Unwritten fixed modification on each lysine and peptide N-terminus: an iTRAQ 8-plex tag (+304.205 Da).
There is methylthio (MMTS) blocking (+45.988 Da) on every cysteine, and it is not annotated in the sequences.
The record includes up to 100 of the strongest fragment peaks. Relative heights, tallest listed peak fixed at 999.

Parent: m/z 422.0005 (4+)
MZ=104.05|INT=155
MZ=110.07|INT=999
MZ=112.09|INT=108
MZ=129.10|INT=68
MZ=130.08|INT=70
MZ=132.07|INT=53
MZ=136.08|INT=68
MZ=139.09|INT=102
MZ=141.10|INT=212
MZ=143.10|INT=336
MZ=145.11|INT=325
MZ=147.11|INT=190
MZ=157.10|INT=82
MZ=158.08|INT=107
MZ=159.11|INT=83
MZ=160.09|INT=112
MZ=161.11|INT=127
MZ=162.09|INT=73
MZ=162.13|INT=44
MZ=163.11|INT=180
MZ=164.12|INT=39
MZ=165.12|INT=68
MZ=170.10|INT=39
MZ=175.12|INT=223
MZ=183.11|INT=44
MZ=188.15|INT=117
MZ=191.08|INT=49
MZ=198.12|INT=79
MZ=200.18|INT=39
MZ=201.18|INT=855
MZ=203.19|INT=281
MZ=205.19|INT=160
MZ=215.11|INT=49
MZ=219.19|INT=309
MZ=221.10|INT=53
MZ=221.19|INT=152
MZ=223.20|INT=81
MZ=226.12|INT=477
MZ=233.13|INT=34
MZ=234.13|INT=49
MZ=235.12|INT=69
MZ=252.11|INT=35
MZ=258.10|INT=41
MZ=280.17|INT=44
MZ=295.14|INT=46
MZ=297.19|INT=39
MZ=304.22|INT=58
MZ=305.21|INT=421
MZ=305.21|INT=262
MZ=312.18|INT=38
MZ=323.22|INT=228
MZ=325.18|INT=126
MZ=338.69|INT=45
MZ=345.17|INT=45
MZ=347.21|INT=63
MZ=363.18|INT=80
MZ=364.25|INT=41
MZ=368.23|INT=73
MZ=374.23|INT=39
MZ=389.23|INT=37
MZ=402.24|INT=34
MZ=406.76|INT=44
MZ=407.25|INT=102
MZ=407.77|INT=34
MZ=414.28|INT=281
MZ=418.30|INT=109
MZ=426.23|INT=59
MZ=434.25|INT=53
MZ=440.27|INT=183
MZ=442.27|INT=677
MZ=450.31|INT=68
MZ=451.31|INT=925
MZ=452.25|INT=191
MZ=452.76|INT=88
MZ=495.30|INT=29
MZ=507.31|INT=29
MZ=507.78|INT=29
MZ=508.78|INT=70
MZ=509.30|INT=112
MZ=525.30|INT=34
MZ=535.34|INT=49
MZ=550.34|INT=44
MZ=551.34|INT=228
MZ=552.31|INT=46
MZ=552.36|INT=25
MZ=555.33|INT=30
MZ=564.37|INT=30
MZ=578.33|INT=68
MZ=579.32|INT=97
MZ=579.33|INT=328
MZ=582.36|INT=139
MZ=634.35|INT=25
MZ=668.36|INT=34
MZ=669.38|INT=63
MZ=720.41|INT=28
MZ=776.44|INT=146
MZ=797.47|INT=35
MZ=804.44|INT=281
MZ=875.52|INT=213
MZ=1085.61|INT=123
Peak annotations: 104.05: immonium M, 110.07: immonium H, 305.21: tag ion, 325.18: internal-PQV, 338.69: b3++, 414.28: a1, 442.27: b1, 451.31: y1, 452.25: b5++, 525.30: internal-PQVLS, 551.34: a2, 552.31: b7++, 579.33: b2, 582.36: y2, 669.38: y3, 776.44: a4, 804.44: b4, 1085.61: b7-H2O
Match: HHPQVLSMK
P(correct): 99%
Could also be: none
Calculated mass: 1683.9704 Da | Bond coverage: 8 of 8 | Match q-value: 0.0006 | Taxon: Homo sapiens

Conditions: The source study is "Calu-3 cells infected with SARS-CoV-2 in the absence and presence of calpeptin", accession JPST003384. The specimen is from Homo sapiens. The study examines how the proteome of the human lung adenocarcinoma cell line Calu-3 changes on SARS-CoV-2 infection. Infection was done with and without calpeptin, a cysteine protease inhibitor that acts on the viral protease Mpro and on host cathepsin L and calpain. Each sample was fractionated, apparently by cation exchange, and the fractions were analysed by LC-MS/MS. Conditions of this sample: strain: Calu-3; material: cells. Protease: trypsin. Recorded on TripleTOF 5600.